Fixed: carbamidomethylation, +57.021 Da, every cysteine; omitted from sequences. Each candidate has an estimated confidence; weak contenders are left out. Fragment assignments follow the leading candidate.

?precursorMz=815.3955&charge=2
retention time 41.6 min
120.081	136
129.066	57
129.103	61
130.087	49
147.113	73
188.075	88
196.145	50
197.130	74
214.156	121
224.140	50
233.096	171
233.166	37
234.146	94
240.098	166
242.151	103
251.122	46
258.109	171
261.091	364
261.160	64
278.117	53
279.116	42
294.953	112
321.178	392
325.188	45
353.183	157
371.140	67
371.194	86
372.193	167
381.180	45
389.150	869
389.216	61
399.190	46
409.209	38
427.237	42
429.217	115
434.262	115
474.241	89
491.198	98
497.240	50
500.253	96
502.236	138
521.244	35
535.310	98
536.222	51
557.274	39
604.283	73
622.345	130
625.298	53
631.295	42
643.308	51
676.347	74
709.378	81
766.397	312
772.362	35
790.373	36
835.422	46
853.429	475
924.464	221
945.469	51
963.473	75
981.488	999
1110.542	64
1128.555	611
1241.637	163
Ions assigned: Imm-F at 120.081, internal-GA at 129.066, y1-H2O at 129.103, y1-NH3 at 130.087, y1 at 147.113, internal-QL-CO at 214.156, a2 at 233.096, internal-LF-CO at 233.166, y2 at 234.146, internal-EQ-H2O at 240.098, internal-QL at 242.151, internal-EQ at 258.109, b2 at 261.091, internal-LF at 261.160, y3 at 321.178, internal-EQL-H2O at 353.183, b3-H2O at 371.140, internal-EQL at 371.194, b3 at 389.150, y4 at 434.262, a4 at 474.241, b4 at 502.236, y5 at 535.310, y6 at 622.345, b5-H2O at 631.295, y14-H2O^2 at 676.347, y7 at 709.378, y8 at 766.397, y9-H2O at 835.422, y9 at 853.429, y10 at 924.464, y11-H2O at 963.473, y11 at 981.488, y12-H2O at 1110.542, y12 at 1128.555, y13 at 1241.637
Candidates, best first:
* MEQLFGASGSSTISSK, near certain
Elemental formula: C68H112N18O26S
Matched intensity: 80%
Cleavages seen: 14 of 15
Taxon: Homo sapiens

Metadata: organism=Homo sapiens. Fragmentation technique: HCD.